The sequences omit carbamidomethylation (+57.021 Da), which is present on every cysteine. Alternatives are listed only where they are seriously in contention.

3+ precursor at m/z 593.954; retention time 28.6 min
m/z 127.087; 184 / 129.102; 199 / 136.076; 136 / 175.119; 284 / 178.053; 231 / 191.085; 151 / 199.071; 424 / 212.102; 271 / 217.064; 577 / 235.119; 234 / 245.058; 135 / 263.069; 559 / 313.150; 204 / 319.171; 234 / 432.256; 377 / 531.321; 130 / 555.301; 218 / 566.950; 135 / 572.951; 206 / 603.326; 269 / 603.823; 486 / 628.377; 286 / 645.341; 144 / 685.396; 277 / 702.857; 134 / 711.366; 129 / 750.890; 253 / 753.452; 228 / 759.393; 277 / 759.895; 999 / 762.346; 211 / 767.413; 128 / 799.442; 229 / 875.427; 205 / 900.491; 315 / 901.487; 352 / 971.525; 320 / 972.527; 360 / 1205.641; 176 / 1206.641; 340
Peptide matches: {"M[Oxidation]DPNTPHATNGPVLSGR": 0.99}
Modified residues: oxidation on M1; Elemental formula: C73H118N24O26S; Protein match: Peptide ABC transporter ATPase (RAM_47540, A0A9R0P7S6); Protein positions: 1-17; Organism: Amycolatopsis mediterranei; Measured neutral mass: 1778.840 Da; Order not shown by the fragments: M1-D2, P3-T5, P6-H7, S15-G16
Fragment annotation:
175.119 → y1 +R
319.171 → y3 +SG
432.256 → y4 +L
531.321 → y5 +V
628.377 → y6 +P
685.396 → y7 +G
799.442 → y8 +N
900.491 → y9 +T
971.525 → y10 +A
1205.641 → y12 +PH
603.326 → y12^2
759.393 → y15^2 +PNT
263.069 → b2 +M[Oxidation]D
645.341 → y13-NH3^2
199.071 → b2-CH4SO
245.058 → b2-H2O
313.150 → PNT internal
901.487 → y9 13C
972.527 → y10 13C

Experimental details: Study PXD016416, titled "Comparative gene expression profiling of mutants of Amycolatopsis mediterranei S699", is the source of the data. Material from Amycolatopsis mediterranei S699 was analysed. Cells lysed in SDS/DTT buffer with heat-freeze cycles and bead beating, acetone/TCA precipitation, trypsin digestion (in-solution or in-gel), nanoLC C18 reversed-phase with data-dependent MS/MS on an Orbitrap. Conditions of this sample: material: cells. Proteolytic enzyme: trypsin. Run on Q Exactive.